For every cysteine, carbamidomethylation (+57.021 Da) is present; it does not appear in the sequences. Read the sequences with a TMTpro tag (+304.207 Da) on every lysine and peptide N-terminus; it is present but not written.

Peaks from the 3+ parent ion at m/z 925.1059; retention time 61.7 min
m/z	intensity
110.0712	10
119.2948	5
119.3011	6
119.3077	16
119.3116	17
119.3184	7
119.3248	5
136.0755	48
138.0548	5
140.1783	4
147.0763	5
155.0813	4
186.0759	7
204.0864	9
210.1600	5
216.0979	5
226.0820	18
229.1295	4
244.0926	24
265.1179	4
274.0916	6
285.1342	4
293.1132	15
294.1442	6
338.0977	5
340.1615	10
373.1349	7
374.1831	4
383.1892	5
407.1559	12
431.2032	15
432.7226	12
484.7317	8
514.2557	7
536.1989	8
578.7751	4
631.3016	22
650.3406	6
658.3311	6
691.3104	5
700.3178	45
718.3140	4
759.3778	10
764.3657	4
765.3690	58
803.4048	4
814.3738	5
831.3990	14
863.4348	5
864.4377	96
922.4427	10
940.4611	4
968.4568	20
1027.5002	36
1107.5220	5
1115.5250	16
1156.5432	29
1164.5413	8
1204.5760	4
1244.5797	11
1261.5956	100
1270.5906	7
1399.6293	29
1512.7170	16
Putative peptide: SGNSDVYENEIPGGQYTNLHFQ
Est. probability: 0.99
Modifications: only the fixed ones; Elemental formula: C115[13C]7H178N30[15N]2O42; Calculated monoisotopic mass: 2772.2952 Da; Error: +0.2 ppm; Share of listed intensity explained: 70%; Backbone bonds with an ion: 16 of 21; Observed mass: 2772.296 Da; Residues the ladder does not order: S1-S4, G14-Q15, N18-L19
Marked peaks: 110.0712 [immonium H]; 136.0755 [immonium Y]; 147.0763 [y1]; 155.0813 [internal PG]; 216.0979 [internal TN]; 226.0820 [internal EN-H2O]; 244.0926 [internal EN]; 265.1179 [internal YT]; 285.1342 [internal HF]; 293.1132 [internal YE]; 294.1442 [y2]; 340.1615 [internal PGGQ]; 373.1349 [internal ENE]; 407.1559 [internal YEN]; 431.2032 [y3]; 536.1989 [internal YENE]; 631.3016 [y11++]; 650.3406 [b4]; 658.3311 [y5]; 759.3778 [y6]; 765.3690 [b5]; 864.4377 [b6]; 922.4427 [y7]; 1027.5002 [b7]; 1107.5220 [y9]; 1156.5432 [b8]; 1164.5413 [y10]; 1244.5797 [y11-NH3]; 1261.5956 [y11]; 1270.5906 [b9]; 1399.6293 [b10]; 1512.7170 [b11]

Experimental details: Sample from Mus musculus. The sample: extract: streptavidin-enriched biotinylated proteins. Digestion was done with trypsin. The data were collected using HCD fragmentation.